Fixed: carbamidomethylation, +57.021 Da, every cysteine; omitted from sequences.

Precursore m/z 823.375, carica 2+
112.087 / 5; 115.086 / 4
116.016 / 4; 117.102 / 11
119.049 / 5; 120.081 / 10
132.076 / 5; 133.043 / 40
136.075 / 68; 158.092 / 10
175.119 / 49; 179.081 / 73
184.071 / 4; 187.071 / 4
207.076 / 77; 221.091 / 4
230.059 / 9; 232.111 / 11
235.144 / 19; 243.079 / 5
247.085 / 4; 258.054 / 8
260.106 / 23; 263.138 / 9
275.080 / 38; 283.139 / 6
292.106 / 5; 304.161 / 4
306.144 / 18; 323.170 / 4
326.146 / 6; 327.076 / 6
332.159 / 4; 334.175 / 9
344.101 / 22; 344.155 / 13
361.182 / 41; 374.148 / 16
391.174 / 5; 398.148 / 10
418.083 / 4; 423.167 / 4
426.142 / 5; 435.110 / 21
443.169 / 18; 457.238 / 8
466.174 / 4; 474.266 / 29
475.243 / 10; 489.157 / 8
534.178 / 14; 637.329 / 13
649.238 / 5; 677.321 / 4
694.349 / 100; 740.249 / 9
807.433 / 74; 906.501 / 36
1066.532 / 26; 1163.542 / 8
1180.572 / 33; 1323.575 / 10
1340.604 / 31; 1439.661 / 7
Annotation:
175.119  y_1
304.161  y_2
361.182  y_3
474.266  y_4
637.329  y_5
694.349  y_6
807.433  y_7
906.501  y_8
1066.532  y_9
1180.572  y_10
1340.604  y_11
1439.661  y_12
207.076  b_1
306.144  b_2
466.174  b_3
740.249  b_5
158.092  y_1-NH3
344.155  y_3-NH3
457.238  y_4-NH3
677.321  y_6-NH3
1163.542  y_10-NH3
1323.575  y_11-NH3
179.081  a_1
187.071  int GE
221.091  int GY
232.111  int VC-CO
247.085  int CN-CO
260.106  int VC
275.080  int CN
334.175  int IGY
374.148  int VCN
435.110  int CNC
534.178  int VCNC
112.087  immonium R-NH3
133.043  immonium C(cam)
136.075  immonium Y
Hits:
1. (carb)-YVCNCVIGYIGER | 0.90
Mods: carbamylation on the N-terminus
Elemental formula: C70H108N20O22S2
Intensity explained: 81%
Bonds covered: 12 of 12
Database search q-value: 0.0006
From protein: Pro-epidermal growth factor (Egf, P07522)
Taxon: Rattus norvegicus

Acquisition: The sample analysed here came from Rattus norvegicus. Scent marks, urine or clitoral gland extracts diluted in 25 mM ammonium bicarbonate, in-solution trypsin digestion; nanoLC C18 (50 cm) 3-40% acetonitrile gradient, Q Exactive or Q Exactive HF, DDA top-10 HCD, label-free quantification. The sample: method: nanoLC-MS/MS, data-dependent acquisition, label-free. Peptides were generated by digestion with trypsin.